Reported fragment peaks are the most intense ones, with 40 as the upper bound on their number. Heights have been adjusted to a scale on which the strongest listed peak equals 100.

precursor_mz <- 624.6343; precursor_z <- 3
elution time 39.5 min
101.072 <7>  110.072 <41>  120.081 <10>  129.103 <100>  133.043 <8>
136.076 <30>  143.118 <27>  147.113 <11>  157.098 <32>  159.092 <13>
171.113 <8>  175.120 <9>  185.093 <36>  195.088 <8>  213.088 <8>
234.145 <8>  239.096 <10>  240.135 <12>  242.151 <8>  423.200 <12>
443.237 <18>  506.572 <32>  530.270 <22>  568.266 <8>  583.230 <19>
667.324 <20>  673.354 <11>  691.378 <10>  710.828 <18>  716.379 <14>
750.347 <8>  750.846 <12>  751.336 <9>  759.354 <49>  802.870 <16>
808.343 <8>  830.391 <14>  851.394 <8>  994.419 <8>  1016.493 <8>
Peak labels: 443.237 [y4], 530.270 [y5 +S], 667.324 [y6 +H], 830.391 [y7 +Y], 1016.493 [y9 +SV], 710.828 [y13++], 759.354 [y14++ +P], 802.870 [y15++ +S], 851.394 [y16++ +P], 171.113 [b2 +GL], 750.347 [y14-H2O++], 750.846 [y14-NH3++], 143.118 [a2], 157.098 [int(PS-CO)], 185.093 [int(PS)], 110.072 [immonium H], 136.076 [immonium Y]
Sequence: GLPSPSDTTSVYHSPGRN - 0.99
Chemical formula: C79H122N24O29
Calculated monoisotopic mass: 1870.8810 Da
Intensity explained: 52%
Backbone bonds with an ion: 9 of 17
Taxon: Homo sapiens
Residues the ladder does not order: G1-L2, S6-T9, S10-V11, P15-N18

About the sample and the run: This sample is of Homo sapiens origin. The sample: material: bladder tissue; method: LC-MS/MS, Q Exactive HF. Fragmented by HCD.